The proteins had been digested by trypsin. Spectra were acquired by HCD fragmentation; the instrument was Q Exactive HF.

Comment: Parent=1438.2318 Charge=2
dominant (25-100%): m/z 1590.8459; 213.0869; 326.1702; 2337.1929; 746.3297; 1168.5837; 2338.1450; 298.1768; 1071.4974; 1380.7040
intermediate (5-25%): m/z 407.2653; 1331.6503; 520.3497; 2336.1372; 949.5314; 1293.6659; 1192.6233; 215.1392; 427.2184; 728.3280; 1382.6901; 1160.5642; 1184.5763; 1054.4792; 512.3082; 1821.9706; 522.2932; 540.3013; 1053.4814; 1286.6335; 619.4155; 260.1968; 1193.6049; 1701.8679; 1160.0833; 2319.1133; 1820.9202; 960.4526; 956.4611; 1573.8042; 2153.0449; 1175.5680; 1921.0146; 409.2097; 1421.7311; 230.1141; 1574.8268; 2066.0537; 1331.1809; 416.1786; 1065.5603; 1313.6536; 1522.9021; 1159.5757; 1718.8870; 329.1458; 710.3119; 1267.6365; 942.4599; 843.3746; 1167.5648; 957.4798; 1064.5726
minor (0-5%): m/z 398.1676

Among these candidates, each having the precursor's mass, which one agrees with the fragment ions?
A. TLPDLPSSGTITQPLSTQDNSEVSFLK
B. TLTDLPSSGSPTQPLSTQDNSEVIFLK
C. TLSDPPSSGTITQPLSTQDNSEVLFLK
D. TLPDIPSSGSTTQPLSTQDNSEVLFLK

Option D, TLPDIPSSGSTTQPLSTQDNSEVLFLK. A count of matched b and y ions gives 9 for A, 14 for B, 14 for C and 19 for D.

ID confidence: almost certain, 99%
Peak identities: y14 at 1590.85; int. PD at 213.09; int. LPD at 326.17; y22(2+) at 1168.58; b23-H2O at 2338.15; int. IPS at 298.18; y12 at 1380.70; y3 at 407.27; y4 at 520.35; y22 at 2336.14; y8 at 949.53; y11 at 1293.67; y10 at 1192.62; b2 at 215.14; b4 at 427.22; b14 at 1382.69; a5 at 512.31; b5-H2O at 522.29; b5 at 540.30; y5 at 619.42; y2 at 260.20; y15-NH3 at 1701.87; y22-NH3(2+) at 1160.08; y22-NH3 at 2319.11; y14-NH3 at 1573.80; y17 at 1921.01; b4-H2O at 409.21; int. TQ at 230.11; y25(2+) at 1331.18; int. PSSGS at 416.18; y22-H2O(2+) at 1159.58; y15 at 1718.89; int. PSSG at 329.15; b13-H2O at 1267.64; y9 at 1064.57